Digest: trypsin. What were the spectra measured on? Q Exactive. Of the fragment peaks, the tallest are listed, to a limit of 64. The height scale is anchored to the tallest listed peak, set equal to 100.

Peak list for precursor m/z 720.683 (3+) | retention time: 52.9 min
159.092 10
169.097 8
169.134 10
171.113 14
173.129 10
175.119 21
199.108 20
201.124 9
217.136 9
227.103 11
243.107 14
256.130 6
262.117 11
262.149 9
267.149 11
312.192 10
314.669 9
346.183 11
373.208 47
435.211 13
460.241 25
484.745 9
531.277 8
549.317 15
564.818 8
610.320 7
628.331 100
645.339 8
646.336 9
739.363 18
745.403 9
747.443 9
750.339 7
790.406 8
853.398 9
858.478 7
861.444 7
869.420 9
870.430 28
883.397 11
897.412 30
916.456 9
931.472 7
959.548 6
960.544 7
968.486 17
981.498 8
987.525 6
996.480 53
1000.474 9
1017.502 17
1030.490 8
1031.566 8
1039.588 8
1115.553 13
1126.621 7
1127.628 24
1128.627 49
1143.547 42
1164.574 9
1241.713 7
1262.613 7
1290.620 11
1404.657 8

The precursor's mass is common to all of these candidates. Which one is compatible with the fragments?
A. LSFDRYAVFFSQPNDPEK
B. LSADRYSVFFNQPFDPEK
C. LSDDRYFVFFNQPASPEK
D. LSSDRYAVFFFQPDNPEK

Option C. b and y ions matched in the spectrum: 2 for A, 2 for B, 15 for C and 2 for D.

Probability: 0.99
Assignments:
* 373.21 = y3
* 460.24 = y4
* 531.28 = y5
* 628.33 = y6
* 314.67 = y6 2+
* 870.43 = y8
* 1017.50 = y9
* 1164.57 = y10
* 201.12 = b2
* 750.34 = b6
* 897.41 = b7
* 996.48 = b8
* 1143.55 = b9
* 1290.62 = b10
* 1404.66 = b11
* 610.32 = y6-H2O
* 739.36 = y7-NH3
* 853.40 = y8-NH3
* 1000.47 = y9-NH3
* 173.13 = a2
* 869.42 = a7
* 968.49 = a8
* 1115.55 = a9
* 169.10 = int PA
* 199.11 = int PE-CO
* 227.10 = int PE
* 243.11 = int NQ
* 256.13 = int PAS
* 262.12 = int FN